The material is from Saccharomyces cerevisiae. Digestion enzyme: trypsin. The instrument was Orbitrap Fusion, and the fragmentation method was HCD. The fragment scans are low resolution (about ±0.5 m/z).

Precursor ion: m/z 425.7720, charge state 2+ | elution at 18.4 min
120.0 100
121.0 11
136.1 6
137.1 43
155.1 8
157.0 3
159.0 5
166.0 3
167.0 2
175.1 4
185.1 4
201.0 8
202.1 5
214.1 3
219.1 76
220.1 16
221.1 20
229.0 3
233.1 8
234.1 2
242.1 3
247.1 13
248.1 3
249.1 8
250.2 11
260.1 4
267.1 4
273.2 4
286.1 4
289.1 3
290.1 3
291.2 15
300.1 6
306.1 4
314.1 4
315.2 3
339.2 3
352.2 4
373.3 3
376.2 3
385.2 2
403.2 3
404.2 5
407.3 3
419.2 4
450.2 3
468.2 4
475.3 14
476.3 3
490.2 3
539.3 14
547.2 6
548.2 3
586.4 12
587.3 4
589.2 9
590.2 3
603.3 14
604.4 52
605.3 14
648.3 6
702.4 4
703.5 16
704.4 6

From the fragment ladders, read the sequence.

With a charge of 2+, the precursor at m/z 425.7720 amounts to 849.529 Da as a neutral molecule.

y series, read from the C-terminus, beginning at water plus a proton (19.018):
y(n) 155.1: +136.1 = a gap that this step does not resolve
y(n) 291.2: +136.1 = a gap that this step does not resolve
y(n) 404.2: +113.0 = L/I
y(n) 475.3: +71.1 = A
y(n) 604.4: +129.1 = E
y(n) 703.5: +99.1 = V
Subtract the last y ion from the whole peptide (MH+): 147.0 = F

With a proton (1.007) as the starting point, the b ladder from the N-terminus reads:
b2 247.1: +246.1 = tentatively D + M, or F + V, or M(+15.99) + V, order unknown
b3 376.2: +129.1 = E

Partial sequence: FVEAL<136.1><136.1>. Read L as L or I.

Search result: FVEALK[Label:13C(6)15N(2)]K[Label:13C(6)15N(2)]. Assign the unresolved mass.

136.1: K[Label:13C(6)15N(2)], 136.109 by calculation
136.1: K[Label:13C(6)15N(2)], 136.109 by calculation
Calculated mass 849.529 Da; observed 849.529 Da.

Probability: 99%
Assignments:
- 155.1: y1
- 291.2: y2
- 404.2: y3
- 475.3: y4
- 604.4: y5
- 703.5: y6
- 247.1: b2
- 376.2: b3
- 137.1: y1-H2O
- 273.2: y2-H2O
- 586.4: y5-H2O
- 229.0: b2-H2O
- 219.1: a2
- 419.2: a4
- 476.3: y4 iso1
- 605.3: y5 iso1
- 704.4: y6 iso1